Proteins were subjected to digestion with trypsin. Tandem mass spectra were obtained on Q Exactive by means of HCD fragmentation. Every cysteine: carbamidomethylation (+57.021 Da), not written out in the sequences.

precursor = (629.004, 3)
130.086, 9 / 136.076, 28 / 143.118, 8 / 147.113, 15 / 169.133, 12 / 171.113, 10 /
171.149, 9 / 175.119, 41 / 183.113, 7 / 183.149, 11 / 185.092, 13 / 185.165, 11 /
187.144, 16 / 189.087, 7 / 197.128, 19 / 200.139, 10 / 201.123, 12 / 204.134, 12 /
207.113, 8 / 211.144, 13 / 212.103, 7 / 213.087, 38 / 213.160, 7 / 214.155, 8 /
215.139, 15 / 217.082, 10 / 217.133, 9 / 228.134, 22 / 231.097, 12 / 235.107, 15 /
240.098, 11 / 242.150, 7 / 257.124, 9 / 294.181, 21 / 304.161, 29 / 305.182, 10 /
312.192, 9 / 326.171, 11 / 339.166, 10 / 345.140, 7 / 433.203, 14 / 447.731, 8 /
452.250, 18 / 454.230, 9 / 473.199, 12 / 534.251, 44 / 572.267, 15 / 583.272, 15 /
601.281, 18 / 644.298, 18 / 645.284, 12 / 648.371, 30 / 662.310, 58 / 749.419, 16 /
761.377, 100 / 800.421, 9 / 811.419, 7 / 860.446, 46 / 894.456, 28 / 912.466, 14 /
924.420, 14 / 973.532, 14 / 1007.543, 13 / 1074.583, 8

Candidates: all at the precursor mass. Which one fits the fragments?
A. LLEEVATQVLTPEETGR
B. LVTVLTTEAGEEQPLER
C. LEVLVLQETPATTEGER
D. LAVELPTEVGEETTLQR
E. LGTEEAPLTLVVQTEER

E: LGTEEAPLTLVVQTEER.

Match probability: 0.99
What each peak is: 143.12 (a2), 171.11 (b2), 175.12 (y1), 183.15 (PL-CO internal), 185.17 (LV-CO internal), 187.14 (LT-CO internal), 197.13 (LT-H2O internal), 200.14 (VQ-CO internal), 211.14 (PL internal), 213.09 (TE-H2O internal), 213.16 (LV internal), 215.14 (LT internal), 228.13 (VQ internal), 231.10 (TE internal), 294.18 (PLT-H2O internal), 304.16 (y2), 312.19 (PLT internal), 433.20 (y3), 534.25 (y4), 583.27 (b6-H2O), 601.28 (b6), 644.30 (y5-H2O), 645.28 (y5-NH3), 662.31 (y5), 761.38 (y6), 811.42 (b8), 860.45 (y7), 894.46 (b9-H2O), 912.47 (b9), 973.53 (y8), 1007.54 (b10-H2O), 1074.58 (y9)